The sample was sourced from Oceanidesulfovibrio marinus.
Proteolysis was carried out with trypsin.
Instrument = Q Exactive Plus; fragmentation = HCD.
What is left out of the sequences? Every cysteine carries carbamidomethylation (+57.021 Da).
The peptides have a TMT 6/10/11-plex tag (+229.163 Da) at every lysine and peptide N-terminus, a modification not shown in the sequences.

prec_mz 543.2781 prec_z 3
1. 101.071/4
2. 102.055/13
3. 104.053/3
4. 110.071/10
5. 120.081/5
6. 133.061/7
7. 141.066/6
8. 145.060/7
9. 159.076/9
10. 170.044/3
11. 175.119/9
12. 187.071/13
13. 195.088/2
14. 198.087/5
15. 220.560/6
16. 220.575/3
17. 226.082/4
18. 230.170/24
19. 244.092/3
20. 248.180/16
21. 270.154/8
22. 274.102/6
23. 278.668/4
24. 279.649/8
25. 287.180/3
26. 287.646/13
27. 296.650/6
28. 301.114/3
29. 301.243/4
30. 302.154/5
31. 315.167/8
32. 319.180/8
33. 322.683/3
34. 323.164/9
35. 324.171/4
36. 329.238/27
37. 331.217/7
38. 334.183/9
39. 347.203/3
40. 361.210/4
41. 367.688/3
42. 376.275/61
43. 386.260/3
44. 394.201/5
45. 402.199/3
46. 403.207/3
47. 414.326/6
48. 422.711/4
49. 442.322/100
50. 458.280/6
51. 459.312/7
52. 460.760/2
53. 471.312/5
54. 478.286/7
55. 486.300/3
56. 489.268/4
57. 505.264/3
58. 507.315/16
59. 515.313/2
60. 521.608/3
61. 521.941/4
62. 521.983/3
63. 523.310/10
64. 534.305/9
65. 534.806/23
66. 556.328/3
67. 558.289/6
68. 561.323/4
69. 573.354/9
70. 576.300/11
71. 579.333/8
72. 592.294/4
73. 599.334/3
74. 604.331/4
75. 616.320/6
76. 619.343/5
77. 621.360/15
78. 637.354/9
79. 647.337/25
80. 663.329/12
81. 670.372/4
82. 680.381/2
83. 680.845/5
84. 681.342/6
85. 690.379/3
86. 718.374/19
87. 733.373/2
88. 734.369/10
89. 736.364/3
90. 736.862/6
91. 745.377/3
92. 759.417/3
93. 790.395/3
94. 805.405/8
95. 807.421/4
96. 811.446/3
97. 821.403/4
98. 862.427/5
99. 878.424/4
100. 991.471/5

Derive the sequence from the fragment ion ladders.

Neutral mass 1626.812 Da (precursor m/z 543.2781, 3+).

y series, C-terminal end first, starting from the mass of water plus a proton (19.018):
y1 376.275: +357.257 = K(+229.16)
y2 523.310: +147.035 = M(+15.99)
y3 637.354: +114.044 = N
Last y ion to MH+: 990.47 = an unread stretch

b series read N-terminus first; origin at a proton (1.007):
b1 361.210: +360.203 = M with the terminal +229.16
b2 489.268: +128.058 = Q
b3 576.300: +87.032 = S
b4 647.337: +71.037 = A
b5 718.374: +71.037 = A
b6 805.405: +87.031 = S
b7 862.427: +57.022 = G
b8 991.471: +129.044 = E
MH+ - H2O - last b ion: 618.34 = an unread stretch

The sequence assigned to this spectrum is MQSAASGENM(+15.99)K, and its computed mass is 1626.811 Da.

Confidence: almost certain, 98%
Peak annotations:
101.071,immonium Q
102.055,immonium E
104.053,immonium M
230.170,tag ion
274.102,SGE internal
287.180,y_3-CH4SO 2+
301.114,GEN internal
319.180,y_3 2+
361.210,b_1
376.275,y_1
403.207,y_5-H2O 2+
459.312,y_2-CH4SO
489.268,b_2
521.941,prec-CH4SO 3+
523.310,y_2
558.289,b_3-H2O
573.354,y_3-CH4SO
576.300,b_3
619.343,y_3-H2O
637.354,y_3
647.337,b_4
690.379,a_5
718.374,b_5
759.417,y_5-CH4SO
805.405,b_6
862.427,b_7
991.471,b_8